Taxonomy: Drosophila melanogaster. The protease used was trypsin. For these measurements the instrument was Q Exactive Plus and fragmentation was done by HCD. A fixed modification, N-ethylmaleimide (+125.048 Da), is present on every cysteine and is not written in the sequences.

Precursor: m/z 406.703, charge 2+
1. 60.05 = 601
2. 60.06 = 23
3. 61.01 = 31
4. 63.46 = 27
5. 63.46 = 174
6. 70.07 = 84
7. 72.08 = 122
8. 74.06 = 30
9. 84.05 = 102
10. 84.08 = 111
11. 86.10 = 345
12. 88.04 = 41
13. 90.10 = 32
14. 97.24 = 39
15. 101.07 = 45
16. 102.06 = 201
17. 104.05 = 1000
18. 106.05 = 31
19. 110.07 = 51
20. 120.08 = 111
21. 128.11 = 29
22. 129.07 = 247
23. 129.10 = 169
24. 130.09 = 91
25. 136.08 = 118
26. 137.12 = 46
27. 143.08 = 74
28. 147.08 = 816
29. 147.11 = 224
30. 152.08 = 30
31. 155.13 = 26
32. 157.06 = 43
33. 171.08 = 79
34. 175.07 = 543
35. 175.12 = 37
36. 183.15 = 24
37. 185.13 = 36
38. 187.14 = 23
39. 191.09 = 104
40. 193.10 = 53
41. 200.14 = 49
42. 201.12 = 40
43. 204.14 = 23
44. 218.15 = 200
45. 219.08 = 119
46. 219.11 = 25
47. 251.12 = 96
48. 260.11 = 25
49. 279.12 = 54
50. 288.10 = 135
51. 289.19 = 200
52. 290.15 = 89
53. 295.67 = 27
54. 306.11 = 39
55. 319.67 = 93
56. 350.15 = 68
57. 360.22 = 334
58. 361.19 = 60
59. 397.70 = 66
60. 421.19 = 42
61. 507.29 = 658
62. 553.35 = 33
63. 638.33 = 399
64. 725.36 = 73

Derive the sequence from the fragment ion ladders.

Precursor (2+) at m/z 406.703: neutral mass 811.391 Da.

We read the y series from the C-terminus, starting from water plus a proton (19.018):
y1 147.11: +128.09 = K
y2 218.15: +71.04 = A
y3 289.19: +71.04 = A
y4 360.22: +71.03 = A
y5 507.29: +147.07 = F
y6 638.33: +131.04 = M
y7 725.36: +87.03 = S
Subtract the last y ion from the whole peptide (MH+): 87.04 = S

b ladder, read from the N-terminal end, beginning with a proton (1.007):
b2 175.07: +174.06 = perhaps S + S
b3 306.11: +131.04 = M

The peptide SSMFAAAK is the match, with a theoretical mass of 811.390 Da.

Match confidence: near certain
What each peak is:
y1: 147.11
y2: 218.15
y3: 289.19
y4: 360.22
y5: 507.29
y6: 638.33
y6(2+): 319.67
y7: 725.36
b2: 175.07
b3: 306.11
y1-H2O: 129.10
y1-NH3: 130.09
y2-H2O: 200.14
y2-NH3: 201.12
b2-H2O: 157.06
b3-H2O: 288.10
a1: 60.05
a2: 147.08
precursor-H2O(2+): 397.70
int. AA: 143.08
int. SM-CO: 191.09
int. SM: 219.08
int. FA: 219.11
int. MF-CO: 251.12
int. MF: 279.12
int. FAA: 290.15
int. MFA: 350.15
int. FAAA: 361.19
int. MFAA: 421.19
immonium K-NH3: 84.08
immonium M: 104.05
immonium F: 120.08